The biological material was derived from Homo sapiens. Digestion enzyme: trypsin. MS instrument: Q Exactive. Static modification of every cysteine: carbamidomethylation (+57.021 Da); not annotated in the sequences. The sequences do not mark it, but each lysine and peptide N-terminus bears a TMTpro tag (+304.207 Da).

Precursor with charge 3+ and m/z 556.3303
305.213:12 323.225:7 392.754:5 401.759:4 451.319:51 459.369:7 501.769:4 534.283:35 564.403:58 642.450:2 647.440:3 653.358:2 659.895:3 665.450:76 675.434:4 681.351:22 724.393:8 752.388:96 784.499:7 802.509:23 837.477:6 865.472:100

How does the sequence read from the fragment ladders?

In neutral form, the 3+ precursor at m/z 556.3303 has a mass of 1665.969 Da.

y ladder from the C-terminus, baseline water + proton = 19.018:
y1 451.319: +432.301 = K(+304.21)
y2 564.403: +113.084 = L/I
y3 665.450: +101.047 = T
y4 802.509: +137.059 = H
Delta mass, final y ion to intact peptide (MH+): 864.47 = a gap (residues unknown)

From a start of one proton (1.007), the b ions read from the N-terminal end:
b2 534.283: +533.276 = a mass that would fit D + N, after taking off the terminal +304.21
b3 681.351: +147.068 = F
b4 752.388: +71.037 = A
b5 865.472: +113.084 = L/I

Together the steps give [533.276]FALHTLK, with each open stretch written as its mass. Leu and Ile weigh the same, so both are written L.

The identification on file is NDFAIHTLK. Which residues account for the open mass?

- [TMTpro]-ND: calculated 533.277, observed 533.276
The whole peptide comes to 1665.970 Da, against 1665.969 measured.

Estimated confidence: very strong, 99%
Fragment ions: y1 at 451.32; y2 at 564.40; y3 at 665.45; y4 at 802.51; y4++ at 401.76; b2 at 534.28; b3 at 681.35; b4 at 752.39; b5 at 865.47; b6++ at 501.77; y3-H2O at 647.44; y4-H2O at 784.50; y4-H2O++ at 392.75; a3 at 653.36; a4 at 724.39; a5 at 837.48; whole tag at 305.21